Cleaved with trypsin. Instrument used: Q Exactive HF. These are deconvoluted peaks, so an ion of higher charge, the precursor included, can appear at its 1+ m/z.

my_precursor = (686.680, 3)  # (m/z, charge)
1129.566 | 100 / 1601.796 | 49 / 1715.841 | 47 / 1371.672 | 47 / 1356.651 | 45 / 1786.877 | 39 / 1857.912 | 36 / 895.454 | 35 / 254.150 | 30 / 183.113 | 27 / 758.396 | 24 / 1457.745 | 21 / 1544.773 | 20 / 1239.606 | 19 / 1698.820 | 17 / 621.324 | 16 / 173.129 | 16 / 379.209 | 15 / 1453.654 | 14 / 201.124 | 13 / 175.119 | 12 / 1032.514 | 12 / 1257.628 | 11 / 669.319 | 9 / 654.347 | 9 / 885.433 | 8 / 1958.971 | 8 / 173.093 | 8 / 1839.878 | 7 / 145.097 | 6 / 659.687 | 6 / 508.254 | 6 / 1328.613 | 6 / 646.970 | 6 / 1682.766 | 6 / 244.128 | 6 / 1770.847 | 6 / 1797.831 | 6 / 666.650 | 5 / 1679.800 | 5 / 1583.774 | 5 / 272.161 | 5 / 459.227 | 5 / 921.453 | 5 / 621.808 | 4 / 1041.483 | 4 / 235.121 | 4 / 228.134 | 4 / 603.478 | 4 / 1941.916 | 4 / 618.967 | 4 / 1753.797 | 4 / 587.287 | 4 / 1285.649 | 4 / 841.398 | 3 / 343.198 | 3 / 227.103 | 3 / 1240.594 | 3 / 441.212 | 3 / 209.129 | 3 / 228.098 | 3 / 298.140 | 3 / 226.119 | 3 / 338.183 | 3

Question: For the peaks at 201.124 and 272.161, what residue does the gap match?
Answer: For a gap of 71.037, the match is alanine (A), with residue mass 71.037.

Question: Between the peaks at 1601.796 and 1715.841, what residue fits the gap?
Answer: The interval measures 114.045 and matches asparagine (N), residue mass 114.043.

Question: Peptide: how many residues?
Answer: Its length is 19 residues.

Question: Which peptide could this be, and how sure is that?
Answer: VTAANGSTVQPHHHLEGFR [99%]

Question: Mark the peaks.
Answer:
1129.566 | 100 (y(9)+) / 1601.796 | 49 (y(14)+) / 1715.841 | 47 (y(15)+) / 1371.672 | 47 (n/a) / 1356.651 | 45 (n/a) / 1786.877 | 39 (y(16)+) / 1857.912 | 36 (y(17)+) / 895.454 | 35 (y(7)+) / 254.150 | 30 (b(3)-H2O+) / 183.113 | 27 (b(2)-H2O+) / 758.396 | 24 (y(6)+) / 1457.745 | 21 (y(12)+) / 1544.773 | 20 (y(13)+) / 1239.606 | 19 (y(10)-H2O+) / 1698.820 | 17 (y(15)-NH3+) / 621.324 | 16 (n/a) / 173.129 | 16 (a(2)+) / 379.209 | 15 (y(3)+) / 1453.654 | 14 (n/a) / 201.124 | 13 (b(2)+) / 175.119 | 12 (y(1)+) / 1032.514 | 12 (y(8)+) / 1257.628 | 11 (y(10)+) / 669.319 | 9 (n/a) / 654.347 | 9 (n/a) / 885.433 | 8 (y(16)-NH3++) / 1958.971 | 8 (y(18)+) / 173.093 | 8 (TA internal) / 1839.878 | 7 (n/a) / 145.097 | 6 (TA-CO internal) / 659.687 | 6 (n/a) / 508.254 | 6 (y(4)+) / 1328.613 | 6 (n/a) / 646.970 | 6 (n/a) / 1682.766 | 6 (n/a) / 244.128 | 6 (TAA internal) / 1770.847 | 6 (n/a) / 1797.831 | 6 (n/a) / 666.650 | 5 (n/a) / 1679.800 | 5 (n/a) / 1583.774 | 5 (y(14)-H2O+) / 272.161 | 5 (b(3)+) / 459.227 | 5 (n/a) / 921.453 | 5 (n/a) / 621.808 | 4 (n/a) / 1041.483 | 4 (n/a) / 235.121 | 4 (PH internal) / 228.134 | 4 (VQ internal) / 603.478 | 4 (n/a) / 1941.916 | 4 (n/a) / 618.967 | 4 (n/a) / 1753.797 | 4 (n/a) / 587.287 | 4 (n/a) / 1285.649 | 4 (n/a) / 841.398 | 3 (n/a) / 343.198 | 3 (b(4)+) / 227.103 | 3 (n/a) / 1240.594 | 3 (y(10)-NH3+) / 441.212 | 3 (n/a) / 209.129 | 3 (n/a) / 228.098 | 3 (n/a) / 298.140 | 3 (n/a) / 226.119 | 3 (QP internal) / 338.183 | 3 (n/a)

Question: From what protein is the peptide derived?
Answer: Catalase (SMACR_04557, A0A8S8ZIV8), residues 624 to 642.

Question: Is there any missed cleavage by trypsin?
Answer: Missed cleavages: none.